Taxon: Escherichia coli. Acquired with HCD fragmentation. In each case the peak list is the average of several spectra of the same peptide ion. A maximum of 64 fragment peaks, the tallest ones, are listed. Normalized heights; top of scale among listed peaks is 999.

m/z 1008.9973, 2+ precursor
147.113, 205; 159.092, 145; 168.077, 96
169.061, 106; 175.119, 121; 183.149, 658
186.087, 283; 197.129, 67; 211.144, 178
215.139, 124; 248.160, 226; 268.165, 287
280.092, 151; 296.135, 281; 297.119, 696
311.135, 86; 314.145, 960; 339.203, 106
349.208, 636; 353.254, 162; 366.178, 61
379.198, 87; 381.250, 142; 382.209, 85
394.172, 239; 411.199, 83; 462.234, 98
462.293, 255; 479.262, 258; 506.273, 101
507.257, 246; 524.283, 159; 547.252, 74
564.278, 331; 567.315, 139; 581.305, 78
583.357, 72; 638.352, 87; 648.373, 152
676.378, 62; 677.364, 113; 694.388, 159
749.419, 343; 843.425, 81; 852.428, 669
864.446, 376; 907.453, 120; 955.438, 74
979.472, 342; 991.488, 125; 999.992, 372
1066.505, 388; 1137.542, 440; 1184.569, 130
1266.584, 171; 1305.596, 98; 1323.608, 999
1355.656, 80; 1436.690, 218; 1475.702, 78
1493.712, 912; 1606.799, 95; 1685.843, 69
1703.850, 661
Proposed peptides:
1. QGQPIGLGEASN[Deamidated]DTWITTK [0.99]
Theoretical neutral mass: 2015.9800 Da
Bond coverage: 17 of 18
Peak identities: y1 (147.113), y2 (248.160), y3 (349.208), y4 (462.293), y5 (648.373), y6 (749.419), y7 (864.446), y8 (979.472), y9 (1066.505), y10 (1137.542), y11 (1266.584), y12 (1323.608), y13 (1436.690), y14 (1493.712), y15 (1606.799), y16 (1703.850), y16^2 (852.428), b2 (186.087), b3 (314.145), b4 (411.199), b5 (524.283), b6 (581.305), b7 (694.388), y12-18 (1305.596), y14-18 (1475.702), y16-18 (1685.843), y16-18^2 (843.425), y17-18^2 (907.453), b2-18 (168.077), b2-17 (169.061), b3-18 (296.135), b3-17 (297.119), b4-17 (394.172), b5-18 (506.273), b5-17 (507.257), b6-17 (564.278), b7-18 (676.378), b7-17 (677.364), parent-18^2 (999.992), PI-28 internal (183.149), IT-18 internal (197.129), PI internal (211.144), IT internal (215.139), PIG internal (268.165), QPI internal (339.203), PIGL internal (381.250), PIGLGE internal (567.315), immonium W (159.092)